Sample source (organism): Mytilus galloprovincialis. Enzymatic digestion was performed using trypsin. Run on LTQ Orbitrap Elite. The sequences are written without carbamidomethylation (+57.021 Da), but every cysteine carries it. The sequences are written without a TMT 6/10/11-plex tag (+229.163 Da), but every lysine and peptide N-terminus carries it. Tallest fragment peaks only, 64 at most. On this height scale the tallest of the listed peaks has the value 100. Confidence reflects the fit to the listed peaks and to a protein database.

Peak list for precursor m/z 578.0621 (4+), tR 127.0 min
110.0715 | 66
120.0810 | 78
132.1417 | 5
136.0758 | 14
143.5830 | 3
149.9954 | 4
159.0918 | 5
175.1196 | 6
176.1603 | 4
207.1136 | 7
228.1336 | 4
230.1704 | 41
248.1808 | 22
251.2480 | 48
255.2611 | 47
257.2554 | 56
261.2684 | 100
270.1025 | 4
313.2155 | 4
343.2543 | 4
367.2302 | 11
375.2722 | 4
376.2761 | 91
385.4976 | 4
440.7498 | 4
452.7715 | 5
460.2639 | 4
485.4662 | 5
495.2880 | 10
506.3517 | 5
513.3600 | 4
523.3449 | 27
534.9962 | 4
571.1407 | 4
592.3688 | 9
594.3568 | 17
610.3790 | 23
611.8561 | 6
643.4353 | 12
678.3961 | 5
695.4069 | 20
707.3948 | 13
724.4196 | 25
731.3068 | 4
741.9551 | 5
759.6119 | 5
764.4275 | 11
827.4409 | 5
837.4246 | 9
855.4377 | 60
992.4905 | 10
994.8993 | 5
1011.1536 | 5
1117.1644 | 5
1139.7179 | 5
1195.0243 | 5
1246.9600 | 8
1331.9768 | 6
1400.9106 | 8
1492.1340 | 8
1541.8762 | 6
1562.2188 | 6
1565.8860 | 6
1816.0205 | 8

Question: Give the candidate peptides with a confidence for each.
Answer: {"HQVTCHLGYFLNSFK": "99%"}

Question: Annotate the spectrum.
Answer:
m/z 376.2761: y1
m/z 523.3449: y2
m/z 610.3790: y3
m/z 724.4196: y4
m/z 367.2302: b1
m/z 495.2880: b2
m/z 594.3568: b3
m/z 695.4069: b4
m/z 855.4377: b5
m/z 992.4905: b6
m/z 592.3688: y3-18
m/z 707.3948: y4-17
m/z 837.4246: b5-18
m/z 827.4409: a5
m/z 228.1336: QV internal
m/z 110.0715: immonium H
m/z 120.0810: immonium F
m/z 136.0758: immonium Y
m/z 230.1704: whole tag

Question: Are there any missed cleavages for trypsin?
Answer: Zero.

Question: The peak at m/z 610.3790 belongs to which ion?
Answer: The peak at m/z 610.3790 is assigned to y3, which represents the last 3 residues (SFK), charge 1+.